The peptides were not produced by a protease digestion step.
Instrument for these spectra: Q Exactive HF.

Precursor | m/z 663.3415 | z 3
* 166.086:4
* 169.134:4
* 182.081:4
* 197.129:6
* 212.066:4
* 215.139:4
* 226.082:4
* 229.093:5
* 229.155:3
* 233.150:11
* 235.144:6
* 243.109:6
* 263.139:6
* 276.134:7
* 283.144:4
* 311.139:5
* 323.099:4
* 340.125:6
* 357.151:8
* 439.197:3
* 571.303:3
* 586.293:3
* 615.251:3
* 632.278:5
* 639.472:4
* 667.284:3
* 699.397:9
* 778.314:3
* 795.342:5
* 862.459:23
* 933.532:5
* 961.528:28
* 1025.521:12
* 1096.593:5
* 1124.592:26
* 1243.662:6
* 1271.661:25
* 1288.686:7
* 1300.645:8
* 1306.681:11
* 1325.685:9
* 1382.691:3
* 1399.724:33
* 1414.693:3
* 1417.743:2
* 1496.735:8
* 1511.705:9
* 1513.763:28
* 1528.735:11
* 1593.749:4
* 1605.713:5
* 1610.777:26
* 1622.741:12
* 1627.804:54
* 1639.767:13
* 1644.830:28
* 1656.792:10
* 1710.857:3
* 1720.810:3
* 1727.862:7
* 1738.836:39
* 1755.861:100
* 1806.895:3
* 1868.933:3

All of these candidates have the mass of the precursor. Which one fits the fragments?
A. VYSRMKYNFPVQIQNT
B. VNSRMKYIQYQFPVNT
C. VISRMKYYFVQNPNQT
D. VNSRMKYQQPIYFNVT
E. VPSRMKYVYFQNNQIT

E (VPSRMKYVYFQNNQIT). The counts of b and y ions that match are 3 for A, 1 for B, 1 for C, 1 for D and 13 for E.

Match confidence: 0.99
Annotation: y(2) (233.150), b(2) (197.129), b(5) (571.303), b(6) (699.397), b(7) (862.459), b(8) (961.528), b(9) (1124.592), b(10) (1271.661), b(11) (1399.724), b(12) (1513.763), b(13) (1627.804), b(14) (1755.861), b(15) (1868.933), y(2)-H2O (215.139), b(11)-NH3 (1382.691), b(12)-NH3 (1496.735), b(13)-NH3 (1610.777), b(14)-NH3 (1738.836), a(2) (169.134), a(8) (933.532), a(9) (1096.593), a(10) (1243.662), a(14) (1727.862), NN internal (229.093), YV-CO internal (235.144), QN internal (243.109), YV internal (263.139), FQ internal (276.134), YF-CO internal (283.144), YF internal (311.139), QNN internal (357.151), YFQ internal (439.197)